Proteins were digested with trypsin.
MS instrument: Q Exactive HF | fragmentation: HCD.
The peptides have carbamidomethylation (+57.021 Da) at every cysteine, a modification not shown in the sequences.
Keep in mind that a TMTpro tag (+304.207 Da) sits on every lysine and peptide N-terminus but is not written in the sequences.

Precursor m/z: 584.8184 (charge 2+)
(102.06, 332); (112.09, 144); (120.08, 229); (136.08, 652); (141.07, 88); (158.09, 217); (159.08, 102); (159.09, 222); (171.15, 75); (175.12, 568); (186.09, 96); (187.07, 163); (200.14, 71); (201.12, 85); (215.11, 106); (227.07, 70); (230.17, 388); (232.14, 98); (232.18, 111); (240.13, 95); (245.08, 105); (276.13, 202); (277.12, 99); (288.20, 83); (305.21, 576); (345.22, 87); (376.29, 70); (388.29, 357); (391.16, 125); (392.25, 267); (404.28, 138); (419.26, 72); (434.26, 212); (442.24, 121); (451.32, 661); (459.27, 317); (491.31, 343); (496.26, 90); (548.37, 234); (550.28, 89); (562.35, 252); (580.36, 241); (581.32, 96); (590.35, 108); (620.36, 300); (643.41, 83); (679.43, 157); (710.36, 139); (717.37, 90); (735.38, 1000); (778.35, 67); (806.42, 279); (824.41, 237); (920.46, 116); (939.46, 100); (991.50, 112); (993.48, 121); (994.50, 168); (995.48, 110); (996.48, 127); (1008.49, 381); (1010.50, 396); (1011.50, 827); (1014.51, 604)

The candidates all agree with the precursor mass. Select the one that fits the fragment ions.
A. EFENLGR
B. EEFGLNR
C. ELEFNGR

Best fit: A
Match counts for b and y ions: 9 for A, 6 for B and 5 for C.

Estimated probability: 0.99
Peak annotations: 175.12 y_1, 232.14 y_2, 345.22 y_3, 459.27 y_4, 735.38 y_6, 434.26 b_1, 581.32 b_2, 710.36 b_3, 824.41 b_4, 158.09 y_1-17, 215.11 y_2-17, 442.24 y_4-17, 717.37 y_6-18, 920.46 b_5-17, 391.16 FEN internal, 102.06 imm E, 112.09 imm R-17, 120.08 imm F, 305.21 intact tag